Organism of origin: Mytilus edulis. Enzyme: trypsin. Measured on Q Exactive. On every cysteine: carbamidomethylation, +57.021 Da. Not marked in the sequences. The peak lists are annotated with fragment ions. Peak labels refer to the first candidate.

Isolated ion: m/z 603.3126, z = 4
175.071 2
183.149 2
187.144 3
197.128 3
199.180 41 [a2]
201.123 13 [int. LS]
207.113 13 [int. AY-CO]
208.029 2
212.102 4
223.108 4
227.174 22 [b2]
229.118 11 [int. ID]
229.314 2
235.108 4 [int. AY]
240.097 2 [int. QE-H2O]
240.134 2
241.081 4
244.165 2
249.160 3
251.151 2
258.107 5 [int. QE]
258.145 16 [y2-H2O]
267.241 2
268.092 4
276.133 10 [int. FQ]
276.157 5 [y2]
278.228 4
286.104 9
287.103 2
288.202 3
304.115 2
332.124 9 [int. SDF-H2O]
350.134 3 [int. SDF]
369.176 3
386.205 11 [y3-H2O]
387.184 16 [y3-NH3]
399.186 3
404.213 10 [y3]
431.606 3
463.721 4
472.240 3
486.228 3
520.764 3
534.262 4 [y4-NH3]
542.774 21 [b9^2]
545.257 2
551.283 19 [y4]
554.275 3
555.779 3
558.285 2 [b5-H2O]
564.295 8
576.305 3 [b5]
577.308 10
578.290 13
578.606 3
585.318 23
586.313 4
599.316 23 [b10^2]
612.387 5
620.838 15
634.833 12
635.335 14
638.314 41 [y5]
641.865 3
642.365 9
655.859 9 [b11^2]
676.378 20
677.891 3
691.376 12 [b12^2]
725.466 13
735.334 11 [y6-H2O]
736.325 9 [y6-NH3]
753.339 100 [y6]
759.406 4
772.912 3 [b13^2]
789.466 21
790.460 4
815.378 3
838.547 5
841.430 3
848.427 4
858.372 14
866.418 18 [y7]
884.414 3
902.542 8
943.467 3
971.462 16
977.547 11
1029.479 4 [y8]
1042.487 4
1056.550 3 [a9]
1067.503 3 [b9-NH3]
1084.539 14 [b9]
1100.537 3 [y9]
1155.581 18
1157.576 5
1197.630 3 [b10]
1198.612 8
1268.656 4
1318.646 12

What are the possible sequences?
LLSDFKHENIIAYIDSFQEK
Estimated probability: 0.99

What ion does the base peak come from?
m/z 753.339 is assigned as y6, that is, the last 6 residues (DSFQEK), charge 1+.

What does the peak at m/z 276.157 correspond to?
The ion y2 accounts for m/z 276.157: the last 2 residues (EK), charge 1+.